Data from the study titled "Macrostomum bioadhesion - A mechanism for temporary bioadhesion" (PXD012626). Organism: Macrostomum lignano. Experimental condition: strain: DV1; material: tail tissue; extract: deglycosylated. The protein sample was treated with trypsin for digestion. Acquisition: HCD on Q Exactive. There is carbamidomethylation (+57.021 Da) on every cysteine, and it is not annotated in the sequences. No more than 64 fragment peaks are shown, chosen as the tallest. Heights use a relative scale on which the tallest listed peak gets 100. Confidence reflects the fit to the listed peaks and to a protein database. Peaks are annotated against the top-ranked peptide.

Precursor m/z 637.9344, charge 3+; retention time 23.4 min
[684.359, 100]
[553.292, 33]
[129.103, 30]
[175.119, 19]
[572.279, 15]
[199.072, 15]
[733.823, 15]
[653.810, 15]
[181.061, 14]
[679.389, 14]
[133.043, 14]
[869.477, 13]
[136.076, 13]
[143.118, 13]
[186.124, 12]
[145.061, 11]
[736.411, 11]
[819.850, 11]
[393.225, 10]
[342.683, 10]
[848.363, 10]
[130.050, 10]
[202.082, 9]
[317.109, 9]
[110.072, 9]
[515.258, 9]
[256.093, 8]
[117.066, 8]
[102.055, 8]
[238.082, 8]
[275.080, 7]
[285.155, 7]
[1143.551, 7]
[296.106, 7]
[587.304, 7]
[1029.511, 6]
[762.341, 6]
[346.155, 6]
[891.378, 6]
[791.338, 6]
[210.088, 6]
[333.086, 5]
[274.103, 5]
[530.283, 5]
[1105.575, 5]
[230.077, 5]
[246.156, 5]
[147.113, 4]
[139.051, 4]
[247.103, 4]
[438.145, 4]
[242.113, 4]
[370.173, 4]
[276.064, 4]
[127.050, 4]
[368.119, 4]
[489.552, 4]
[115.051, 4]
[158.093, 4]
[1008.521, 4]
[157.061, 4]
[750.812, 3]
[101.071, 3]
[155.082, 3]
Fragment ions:
  175.119 y1
  246.156 y2
  393.225 y3
  530.283 y4
  587.304 y5
  684.359 y6
  342.683 y6 2+
  869.477 y8
  1029.511 y9
  515.258 y9 2+
  1143.551 y10
  572.279 y10 2+
  653.810 y11 2+
  733.823 y12 2+
  791.338 y13 2+
  819.850 y14 2+
  848.363 y15 2+
  130.050 b1
  274.103 b3
  158.093 y1-NH3
  199.072 b2-H2O
  256.093 b3-H2O
  102.055 a1
  115.051 int. GG
  117.066 int. SG-CO
  127.050 int. SG-H2O
  145.061 int. SG
  155.082 int. PG
  186.124 int. GK
  202.082 int. SGG
  230.077 int. GGD
  275.080 int. NC
  276.064 int. DC
  317.109 int. SGGD
  333.086 int. GDC
  346.155 int. CGK
  438.145 int. CYN
  110.072 imm H
  133.043 imm C(cam)
  136.076 imm Y
Peptide: (+42.01)-SSGGDCYNCGKPGHFAR
Estimated probability: 0.99
Modified residues: acetylation on the N-terminus; Calculated mass: 1910.7788 Da; Precursor mass error: +1.3 ppm; Backbone bonds with an ion: 15 of 16; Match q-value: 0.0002; Measured neutral mass: 1910.781 Da; Order not fixed by the main ion series: G10-K11
Likely also present: AVPGSQGPPPNVR, charge 2, m/z 638.34; its peaks: y6 679.389, y7 736.411, y10 1008.521, y11 1105.575